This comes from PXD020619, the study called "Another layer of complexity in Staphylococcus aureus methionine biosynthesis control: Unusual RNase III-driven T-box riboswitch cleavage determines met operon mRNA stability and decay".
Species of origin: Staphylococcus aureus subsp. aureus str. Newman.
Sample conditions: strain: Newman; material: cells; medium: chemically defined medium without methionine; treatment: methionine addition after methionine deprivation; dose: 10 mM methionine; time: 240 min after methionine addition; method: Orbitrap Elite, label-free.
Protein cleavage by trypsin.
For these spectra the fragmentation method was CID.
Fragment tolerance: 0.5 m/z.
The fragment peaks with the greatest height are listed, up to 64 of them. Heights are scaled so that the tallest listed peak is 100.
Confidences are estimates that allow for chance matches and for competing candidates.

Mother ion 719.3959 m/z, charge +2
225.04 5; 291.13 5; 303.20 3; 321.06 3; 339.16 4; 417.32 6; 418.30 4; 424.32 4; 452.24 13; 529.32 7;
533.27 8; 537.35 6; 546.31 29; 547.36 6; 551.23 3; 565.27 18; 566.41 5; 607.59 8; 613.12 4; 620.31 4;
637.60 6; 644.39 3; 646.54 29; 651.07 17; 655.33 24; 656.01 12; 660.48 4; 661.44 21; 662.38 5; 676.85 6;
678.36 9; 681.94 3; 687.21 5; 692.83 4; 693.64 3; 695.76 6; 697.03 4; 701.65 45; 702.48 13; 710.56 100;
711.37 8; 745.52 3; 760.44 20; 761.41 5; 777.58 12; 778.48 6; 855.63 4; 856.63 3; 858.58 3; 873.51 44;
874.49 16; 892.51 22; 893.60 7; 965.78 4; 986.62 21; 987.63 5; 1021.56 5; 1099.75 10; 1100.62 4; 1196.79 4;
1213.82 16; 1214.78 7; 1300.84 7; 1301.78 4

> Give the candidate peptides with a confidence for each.
1. HSNLILVDENRK - 99%

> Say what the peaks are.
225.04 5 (b2); 291.13 5 (?); 303.20 3 (y2); 321.06 3 (?); 339.16 4 (b3); 417.32 6 (y3); 418.30 4 (?); 424.32 4 (a4); 452.24 13 (b4); 529.32 7 (y4-NH3);
533.27 8 (?); 537.35 6 (a5); 546.31 29 (y4); 547.36 6 (?); 551.23 3 (?); 565.27 18 (b5); 566.41 5 (b5 13C); 607.59 8 (?); 613.12 4 (?); 620.31 4 (?);
637.60 6 (?); 644.39 3 (y5-NH3); 646.54 29 (b11 2+); 651.07 17 (y11 2+); 655.33 24 (?); 656.01 12 (?); 660.48 4 (b6-H2O); 661.44 21 (y5 or b6-NH3); 662.38 5 (?); 676.85 6 (?);
678.36 9 (b6); 681.94 3 (?); 687.21 5 (?); 692.83 4 (?); 693.64 3 (?); 695.76 6 (?); 697.03 4 (?); 701.65 45 (?); 702.48 13 (?); 710.56 100 (precursor-H2O 2+);
711.37 8 (?); 745.52 3 (?); 760.44 20 (y6); 761.41 5 (y6 13C); 777.58 12 (b7); 778.48 6 (b7 13C); 855.63 4 (?); 856.63 3 (?); 858.58 3 (?); 873.51 44 (y7);
874.49 16 (?); 892.51 22 (b8); 893.60 7 (b8 13C); 965.78 4 (?); 986.62 21 (y8); 987.63 5 (y8 13C); 1021.56 5 (b9); 1099.75 10 (y9); 1100.62 4 (y9 13C); 1196.79 4 (y10-NH3);
1213.82 16 (y10); 1214.78 7 (y10 13C); 1300.84 7 (y11); 1301.78 4 (y11 13C)

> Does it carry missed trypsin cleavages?
The peptide has 1, after R11.

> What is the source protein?
Rqc2 homolog RqcH (rqcH, A0A0H3K7Q0), residues 125 to 136.